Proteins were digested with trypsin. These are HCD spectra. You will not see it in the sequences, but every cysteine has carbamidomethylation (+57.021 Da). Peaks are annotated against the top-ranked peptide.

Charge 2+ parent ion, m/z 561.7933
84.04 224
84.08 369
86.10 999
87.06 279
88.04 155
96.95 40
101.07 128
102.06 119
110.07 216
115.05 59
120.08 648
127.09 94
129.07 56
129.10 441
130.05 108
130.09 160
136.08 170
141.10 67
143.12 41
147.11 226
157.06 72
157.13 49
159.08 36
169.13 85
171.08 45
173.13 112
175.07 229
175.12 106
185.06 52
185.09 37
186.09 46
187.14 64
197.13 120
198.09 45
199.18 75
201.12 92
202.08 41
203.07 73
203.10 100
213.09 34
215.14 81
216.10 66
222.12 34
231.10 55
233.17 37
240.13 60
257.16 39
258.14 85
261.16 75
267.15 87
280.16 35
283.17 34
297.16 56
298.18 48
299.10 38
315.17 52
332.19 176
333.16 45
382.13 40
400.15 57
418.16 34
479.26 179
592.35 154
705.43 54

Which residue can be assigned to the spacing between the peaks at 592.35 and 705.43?
Between the peaks lies a gap of 113.08, matching leucine or isoleucine (L/I), for which the residue mass is 113.08.

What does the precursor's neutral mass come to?
Applying (m/z − 1.00728) × 2 yields 1121.572 Da.

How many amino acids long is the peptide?
It has 10 residues.

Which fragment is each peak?
147.11 y1 +K
332.19 y3 +GQ
479.26 y4 +F
592.35 y5 +L
705.43 y6 +L
203.07 b2 +DS
418.16 b4 +NT
129.10 y1-H2O
130.09 y1-NH3
257.16 y2-H2O
258.14 y2-NH3
315.17 y3-NH3
185.06 b2-H2O
299.10 b3-H2O
400.15 b4-H2O
88.04 a1
175.07 a2
186.09 int GQ
187.14 int TL-CO
197.13 int TL-H2O
198.09 int NT-H2O
202.08 int SN
215.14 int TL
216.10 int NT
233.17 int LF-CO
261.16 int LF
333.16 int FGQ
84.04 imm(Q-NH3)
84.08 imm(K-NH3)
86.10 imm(L/I)
87.06 imm(N)
101.07 imm(Q)
120.08 imm(F)

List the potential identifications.
DSNTLLFGQK 99%

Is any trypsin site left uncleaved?
No missed sites.